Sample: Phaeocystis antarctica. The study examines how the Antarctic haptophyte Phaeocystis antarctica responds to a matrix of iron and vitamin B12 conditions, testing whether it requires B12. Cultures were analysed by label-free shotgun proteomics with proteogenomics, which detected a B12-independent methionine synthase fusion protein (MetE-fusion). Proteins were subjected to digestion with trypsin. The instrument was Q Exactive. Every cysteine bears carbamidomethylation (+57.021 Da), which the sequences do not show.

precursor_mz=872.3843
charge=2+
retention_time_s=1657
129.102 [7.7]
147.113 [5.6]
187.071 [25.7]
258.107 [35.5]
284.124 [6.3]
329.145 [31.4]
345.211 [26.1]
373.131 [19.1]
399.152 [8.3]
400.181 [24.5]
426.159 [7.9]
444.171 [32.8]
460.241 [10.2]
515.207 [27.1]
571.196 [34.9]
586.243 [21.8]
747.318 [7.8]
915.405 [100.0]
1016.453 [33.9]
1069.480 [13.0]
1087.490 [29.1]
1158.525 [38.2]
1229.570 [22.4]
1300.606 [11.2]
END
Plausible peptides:
  DAADAAAAATPAGDDDPTK (near certain, 99%)
Chemical formula: C70H110N20O32
Mass error: -3.1 ppm
Explained intensity: 93%
Backbone bonds with an ion: 13 of 18
From protein: Uncharacterized protein (PANT1444_LOCUS9811, A0A7S0EKA1)
Residues the ladder does not order: D1-A2, P11-A12, G13-D15, P17-T18
Fragment ions:
915.405,y9
1158.525,y12
258.107,b3
571.196,internal-PAGDDD
1016.453,y10
444.171,b5
329.145,internal-AADA
1087.490,y11
515.207,b6
345.211,y3
187.071,b2
1229.570,y13
586.243,b7
373.131,b4
1069.480,y11-H2O
1300.606,y14
460.241,y4
426.159,b5-H2O
747.318,y7
129.102,y1-H2O
147.113,y1